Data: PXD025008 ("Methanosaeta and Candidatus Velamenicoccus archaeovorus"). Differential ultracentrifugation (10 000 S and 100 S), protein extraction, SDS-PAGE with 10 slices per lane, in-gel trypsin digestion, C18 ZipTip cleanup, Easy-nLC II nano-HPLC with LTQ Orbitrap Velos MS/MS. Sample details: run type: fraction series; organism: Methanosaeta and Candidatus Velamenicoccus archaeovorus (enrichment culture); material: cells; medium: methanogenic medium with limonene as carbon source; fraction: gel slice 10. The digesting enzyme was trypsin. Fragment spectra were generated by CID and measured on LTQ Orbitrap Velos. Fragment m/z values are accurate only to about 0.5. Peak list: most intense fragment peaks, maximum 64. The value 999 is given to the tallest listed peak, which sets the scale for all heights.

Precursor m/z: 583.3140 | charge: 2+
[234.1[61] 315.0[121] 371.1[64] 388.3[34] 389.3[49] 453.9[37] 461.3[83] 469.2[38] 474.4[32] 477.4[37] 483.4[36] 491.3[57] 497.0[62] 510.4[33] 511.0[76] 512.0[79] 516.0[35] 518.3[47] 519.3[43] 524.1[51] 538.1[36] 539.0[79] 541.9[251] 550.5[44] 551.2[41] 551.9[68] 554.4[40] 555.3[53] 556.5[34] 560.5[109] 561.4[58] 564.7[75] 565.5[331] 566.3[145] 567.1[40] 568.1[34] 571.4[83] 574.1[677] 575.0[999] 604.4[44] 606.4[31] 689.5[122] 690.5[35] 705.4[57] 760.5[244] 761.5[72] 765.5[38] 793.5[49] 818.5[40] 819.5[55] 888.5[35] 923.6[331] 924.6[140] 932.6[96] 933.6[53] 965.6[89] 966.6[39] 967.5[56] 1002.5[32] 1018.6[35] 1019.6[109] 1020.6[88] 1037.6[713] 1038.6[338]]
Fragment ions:
- y2 +SK, 234.1
- y4 +NL, 461.3
- y5 +V, 560.5
- y6 +E, 689.5
- y7 +A, 760.5
- y8 +Y, 923.6
- y9 +N, 1037.6
- b4, 477.4
- b5 +E, 606.4
- b6 +V, 705.4
- b7 +N, 819.5
- b8 +L, 932.6
- b9 +S, 1019.6
- b3-H2O, 388.3
- b3-NH3, 389.3
- b9-NH3, 1002.5
- parent-H2O²⁺, 574.1
- y6 iso1, 690.5
- y7 iso1, 761.5
- y8 iso1, 924.6
- b8 iso1, 933.6
- y9 iso1, 1038.6
Match: KNYAEVNLSK (99%)
Molecular formula: C51H84N14O17
Precursor error: -0.4 ppm
Intensity explained: 48%
Backbone bonds with an ion: 9 of 9
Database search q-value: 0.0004
Neutral mass: 1164.613 Da
Stretches of unproven order: none